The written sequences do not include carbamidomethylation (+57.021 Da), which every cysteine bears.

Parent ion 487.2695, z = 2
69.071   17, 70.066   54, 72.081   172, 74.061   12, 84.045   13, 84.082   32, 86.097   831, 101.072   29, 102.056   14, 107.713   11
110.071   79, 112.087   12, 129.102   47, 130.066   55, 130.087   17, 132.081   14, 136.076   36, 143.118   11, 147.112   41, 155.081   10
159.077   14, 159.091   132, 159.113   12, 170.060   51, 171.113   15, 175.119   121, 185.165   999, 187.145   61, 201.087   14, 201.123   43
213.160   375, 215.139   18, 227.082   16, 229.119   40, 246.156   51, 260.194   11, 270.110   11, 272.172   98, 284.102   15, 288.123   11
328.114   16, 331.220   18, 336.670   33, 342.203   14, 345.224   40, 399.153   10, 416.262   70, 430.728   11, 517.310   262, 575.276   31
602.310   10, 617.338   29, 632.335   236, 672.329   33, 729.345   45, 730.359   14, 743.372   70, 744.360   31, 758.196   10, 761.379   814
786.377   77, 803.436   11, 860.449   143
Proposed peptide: IVEDTAVAR
Posterior probability: 0.99
Other contenders: -
Chemical formula: C41H72N12O15
Calculated mass: 972.5240 Da
Error: +0.4 ppm
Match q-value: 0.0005
Source protein: Uncharacterized protein (FRAAL6041, Q0RD09)
Protein's organism: Frankia alni
Observed mass: 972.524 Da
Residues the ladder does not order: none
Annotated peaks: 72.081: Imm-V, 74.061: Imm-T, 84.045: Imm-E-H2O, 86.097: Imm-L/I, 102.056: Imm-E, 112.087: Imm-R-NH3, 143.118: int(AV-CO), 171.113: int(AV), 175.119: y1, 185.165: a2, 201.123: int(VE-CO), 213.160: b2, 229.119: int(VE), 246.156: y2, 342.203: b3, 345.224: y3, 416.262: y4, 430.728: y8++, 517.310: y5, 632.335: y6, 743.372: y7-H2O, 744.360: y7-NH3, 761.379: y7, 860.449: y8

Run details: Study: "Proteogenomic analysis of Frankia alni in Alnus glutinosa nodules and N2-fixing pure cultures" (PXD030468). Taxon: Frankia alni. Proteogenomic comparison of the nitrogen-fixing actinobacterium Frankia alni in symbiosis (Alnus glutinosa root nodules, 21 days after inoculation) with nitrogen-replete pure cultures grown on propionate and ammonium. Proteins were quantified by spectral counting to find those more or less abundant in nodules. Pellets lysed in LDS buffer with bead-beating, short SDS-PAGE, single-band in-gel reduction, iodoacetamide alkylation and trypsin digestion. NanoLC C18 60 min gradient on a Q Exactive HF, Top20 data-dependent acquisition, spectral counting. Conditions of this sample: strain: ACN14a. Protein cleavage by trypsin. Recorded on Q Exactive HF.